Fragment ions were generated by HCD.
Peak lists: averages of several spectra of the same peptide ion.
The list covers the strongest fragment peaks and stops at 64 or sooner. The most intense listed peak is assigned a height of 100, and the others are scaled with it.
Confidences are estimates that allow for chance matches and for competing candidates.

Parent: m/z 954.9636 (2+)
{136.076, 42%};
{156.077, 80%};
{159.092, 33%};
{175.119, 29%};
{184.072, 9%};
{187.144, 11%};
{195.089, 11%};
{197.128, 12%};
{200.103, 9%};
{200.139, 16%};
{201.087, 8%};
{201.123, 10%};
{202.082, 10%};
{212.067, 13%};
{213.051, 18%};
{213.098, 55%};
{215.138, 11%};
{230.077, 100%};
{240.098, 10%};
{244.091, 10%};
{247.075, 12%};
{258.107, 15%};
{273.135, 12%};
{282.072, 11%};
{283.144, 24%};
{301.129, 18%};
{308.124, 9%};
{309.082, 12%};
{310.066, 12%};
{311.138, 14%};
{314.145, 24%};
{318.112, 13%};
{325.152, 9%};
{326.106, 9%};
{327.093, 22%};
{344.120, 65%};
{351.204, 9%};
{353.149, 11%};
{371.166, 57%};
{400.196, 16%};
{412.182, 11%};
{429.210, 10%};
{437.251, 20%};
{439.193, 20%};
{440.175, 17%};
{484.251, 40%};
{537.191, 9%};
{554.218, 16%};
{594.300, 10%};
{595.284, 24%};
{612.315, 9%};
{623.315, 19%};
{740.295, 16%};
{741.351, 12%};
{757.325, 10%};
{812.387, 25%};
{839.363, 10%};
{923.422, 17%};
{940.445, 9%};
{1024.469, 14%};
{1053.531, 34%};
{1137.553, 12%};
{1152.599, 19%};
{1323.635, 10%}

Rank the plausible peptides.
NDNLNWVLQAEQLGTGH
Probability correct: 99%

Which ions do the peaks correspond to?
156.077 = y1, 159.092 = immonium W, 195.089 = y2-H2O, 200.103 = int(QA), 201.087 = int(AE), 202.082 = a2, 212.067 = b2-H2O, 213.051 = b2-NH3, 213.098 = y2, 230.077 = b2, 240.098 = int(EQ-H2O), 258.107 = int(EQ), 273.135 = int(NW-CO), 301.129 = int(NW), 314.145 = y3, 326.106 = b3-H2O, 327.093 = b3-NH3, 344.120 = b3, 371.166 = y4, 400.196 = int(NWV), 439.193 = b4-H2O, 440.175 = b4-NH3, 484.251 = y5, 554.218 = b5-NH3, 594.300 = y6-H2O, 595.284 = y6-NH3, 612.315 = y6, 740.295 = b6-NH3, 741.351 = y7, 757.325 = b6, 812.387 = y8, 839.363 = b7-NH3, 923.422 = y9-NH3, 940.445 = y9, 1053.531 = y10, 1152.599 = y11

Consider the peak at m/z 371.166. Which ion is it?
The m/z 371.166 peak is y4, meaning the last 4 residues (GTGH), charge 1+.

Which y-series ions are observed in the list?
y1, y2, y3, y4, y5, y6, y7, y8, y9, y10 and y11.